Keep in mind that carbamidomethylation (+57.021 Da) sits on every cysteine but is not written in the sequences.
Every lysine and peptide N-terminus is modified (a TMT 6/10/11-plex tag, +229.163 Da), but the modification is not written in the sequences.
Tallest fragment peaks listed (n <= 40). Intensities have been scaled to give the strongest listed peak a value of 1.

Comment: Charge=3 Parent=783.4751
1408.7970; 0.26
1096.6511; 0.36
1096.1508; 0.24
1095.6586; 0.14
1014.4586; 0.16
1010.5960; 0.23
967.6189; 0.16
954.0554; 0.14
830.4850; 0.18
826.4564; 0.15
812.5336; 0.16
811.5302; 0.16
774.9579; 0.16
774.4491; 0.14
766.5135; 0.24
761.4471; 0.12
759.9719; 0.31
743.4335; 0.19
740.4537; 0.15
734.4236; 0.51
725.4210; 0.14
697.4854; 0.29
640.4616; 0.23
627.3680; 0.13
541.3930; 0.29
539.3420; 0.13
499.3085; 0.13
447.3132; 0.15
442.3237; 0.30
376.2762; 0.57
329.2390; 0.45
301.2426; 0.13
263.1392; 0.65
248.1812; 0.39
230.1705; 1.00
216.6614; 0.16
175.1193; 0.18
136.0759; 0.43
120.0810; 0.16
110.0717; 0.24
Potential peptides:
#1 VLSTAEGPQLRPLGPAVGK	90%
Modified residues: only the fixed ones
Molecular formula: C100[13C]8H184N26[15N]2O29
Calculated mass: 2347.3993 Da
Error: +1.8 ppm
Matched intensity: 35%
Bonds covered: 5 of 18
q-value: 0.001
Residues whose order the peaks leave open: S3-E6, G7-R11, P12-G18
Fragment matches: intact tag at 230.1705 | a1 at 301.2426 | b1 at 329.2390 | y1 at 376.2762 | b2 at 442.3237 | y6-NH3 at 740.4537 | y13++ at 759.9719 | b6 at 830.4850 | y17++ at 954.0554 | y8 at 967.6189 | y18++ at 1010.5960

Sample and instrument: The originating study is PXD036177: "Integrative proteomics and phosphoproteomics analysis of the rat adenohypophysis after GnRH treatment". This one is from Rattus norvegicus. Recorded for this sample: material: adenohypophysis; multiplexed conditions: negative control and GnRH (gonadorelin) treated. Proteins were cut into peptides with trypsin. Fragmentation by HCD; spectra measured on Q Exactive HF.